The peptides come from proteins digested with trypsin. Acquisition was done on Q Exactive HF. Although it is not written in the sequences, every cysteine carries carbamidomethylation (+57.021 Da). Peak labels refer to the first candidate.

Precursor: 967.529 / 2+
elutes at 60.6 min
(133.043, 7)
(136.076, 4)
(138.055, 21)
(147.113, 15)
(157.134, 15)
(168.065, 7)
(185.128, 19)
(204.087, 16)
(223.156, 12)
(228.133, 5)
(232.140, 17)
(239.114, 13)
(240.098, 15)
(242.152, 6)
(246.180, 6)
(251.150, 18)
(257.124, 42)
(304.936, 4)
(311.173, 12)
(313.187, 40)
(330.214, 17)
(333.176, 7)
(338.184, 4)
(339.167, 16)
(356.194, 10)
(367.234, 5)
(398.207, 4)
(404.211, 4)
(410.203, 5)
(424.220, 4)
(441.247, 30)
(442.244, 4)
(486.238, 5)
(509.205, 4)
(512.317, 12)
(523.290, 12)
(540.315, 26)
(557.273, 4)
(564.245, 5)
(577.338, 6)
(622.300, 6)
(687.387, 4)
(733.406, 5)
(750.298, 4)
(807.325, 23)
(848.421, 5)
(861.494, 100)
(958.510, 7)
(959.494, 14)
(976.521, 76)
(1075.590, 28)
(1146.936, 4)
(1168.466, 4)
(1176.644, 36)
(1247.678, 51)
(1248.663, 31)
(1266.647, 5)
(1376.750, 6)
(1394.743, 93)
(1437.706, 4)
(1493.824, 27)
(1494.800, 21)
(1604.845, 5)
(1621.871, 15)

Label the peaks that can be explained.
147.113 is y1 +K, 246.180 is y2 +V, 577.338 is y5 +PYA, 861.494 is y8 +GAR, 976.521 is y9 +N(+0.98), 1075.590 is y10 +V, 1176.644 is y11 +T, 1247.678 is y12 +A, 1394.743 is y13 +F, 1493.824 is y14 +V, 1621.871 is y15 +Q, 185.128 is b2 +AL, 313.187 is b3 +Q, 441.247 is b4 +Q, 540.315 is b5 +V, 687.387 is b6 +F, 959.494 is y9-NH3, 1604.845 is y15-NH3, 424.220 is b4-NH3, 523.290 is b5-NH3, 157.134 is a2, 512.317 is a5, 228.133 is internal QV, 242.152 is internal LQ, 257.124 is internal QQ, 356.194 is internal QQV, 136.076 is imm(Y)

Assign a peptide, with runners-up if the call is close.
ALQQVFATVN(+0.98)GARPYAVK (secure, 99%)

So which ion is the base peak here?
The signal at m/z 861.494 is annotated y8: the last 8 residues (GARPYAVK), charge 1+.